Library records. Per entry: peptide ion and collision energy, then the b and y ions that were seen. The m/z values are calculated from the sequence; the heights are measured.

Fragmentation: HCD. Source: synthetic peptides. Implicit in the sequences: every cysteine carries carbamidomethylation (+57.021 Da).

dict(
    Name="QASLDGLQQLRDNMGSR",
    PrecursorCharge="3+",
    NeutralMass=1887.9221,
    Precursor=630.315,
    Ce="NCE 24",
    peaks=[(200.103, 13, "b2"), (418.196, 10, "y7²⁺"), (474.738, 16, "y8²⁺"), (538.767, 15, "y9²⁺"), (602.796, 28, "y10²⁺"), (659.338, 8, "y11²⁺"), (687.849, 76, "y12²⁺"), (745.362, 100, "y13²⁺"), (801.904, 18, "y14²⁺"), (845.420, 73, "y15²⁺"), (880.939, 14, "y16²⁺")]
)

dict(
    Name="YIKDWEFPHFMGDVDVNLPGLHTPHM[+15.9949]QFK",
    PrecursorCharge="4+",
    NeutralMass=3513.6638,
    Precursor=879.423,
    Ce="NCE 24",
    peaks=[(147.113, 7, "y1"), (277.155, 18, "b2"), (405.250, 5, "b3"), (520.277, 16, "b4"), (521.250, 10, "y8²⁺"), (608.793, 29, "b9²⁺"), (654.830, 34, "y11²⁺"), (655.328, 22, "y17³⁺"), (682.327, 16, "b10²⁺"), (706.356, 5, "b5"), (711.372, 6, "y12²⁺"), (747.847, 11, "b11²⁺"), (768.393, 4, "y13²⁺"), (803.387, 24, "y6"), (817.927, 8, "y14²⁺"), (833.872, 6, "b13²⁺"), (835.398, 10, "b6"), (845.075, 13, "y22³⁺"), (875.441, 100, "y15²⁺"), (894.098, 15, "y23³⁺"), (904.435, 8, "y7"), (904.769, 7, "b23³⁺"), (924.975, 8, "y16²⁺"), (937.112, 6, "y24³⁺"), (937.120, 6, "b24³⁺"), (940.919, 17, "b15²⁺"), (982.467, 13, "b7"), (982.488, 13, "y17²⁺"), (990.453, 8, "b16²⁺"), (999.139, 7, "y25³⁺"), (1010.999, 15, "y18²⁺"), (1031.818, 8, "b26³⁺"), (1037.481, 13, "y26³⁺"), (1041.493, 8, "y8"), (1047.475, 13, "b17²⁺"), (1074.504, 7, "b27³⁺"), (1076.519, 17, "y19²⁺"), (1080.179, 17, "y27³⁺"), (1104.017, 11, "b18²⁺"), (1150.054, 7, "y20²⁺"), (1211.599, 6, "y10"), (1308.652, 13, "y11")]
)

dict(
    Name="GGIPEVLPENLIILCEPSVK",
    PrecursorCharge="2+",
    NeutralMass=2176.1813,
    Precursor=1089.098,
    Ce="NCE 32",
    peaks=[(147.113, 8, "y1"), (228.134, 10, "b3"), (246.181, 5, "y2"), (430.266, 48, "y4"), (454.230, 34, "b5"), (553.298, 29, "b6"), (559.309, 8, "y5"), (666.382, 13, "b7"), (719.339, 30, "y6"), (756.411, 10, "y13²⁺"), (812.953, 10, "y14²⁺"), (832.423, 43, "y7"), (927.008, 13, "y16²⁺"), (945.507, 52, "y8"), (1058.591, 36, "y9"), (1171.676, 11, "y10"), (1285.718, 10, "y11"), (1414.761, 6, "y12"), (1511.814, 100, "y13"), (1624.898, 14, "y14"), (1853.009, 9, "y16")]
)

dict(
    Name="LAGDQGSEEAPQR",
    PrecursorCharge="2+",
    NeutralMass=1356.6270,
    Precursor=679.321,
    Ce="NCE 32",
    peaks=[(175.119, 10, "y1"), (185.128, 35, "b2"), (242.150, 10, "b3"), (303.178, 3, "y2"), (357.177, 20, "b4"), (400.230, 67, "y3"), (471.267, 46, "y4"), (485.235, 6, "b5"), (501.236, 7, "y9²⁺"), (542.257, 2, "b6"), (587.260, 3, "y11²⁺"), (600.310, 29, "y5"), (622.779, 5, "y12²⁺"), (629.289, 1, "b7"), (729.353, 22, "y6"), (758.332, 1, "b8"), (816.385, 32, "y7"), (873.406, 100, "y8"), (887.374, 3, "b9"), (958.411, 3, "b10"), (1001.465, 26, "y9"), (1116.492, 8, "y10"), (1173.513, 43, "y11"), (1244.550, 10, "y12")]
)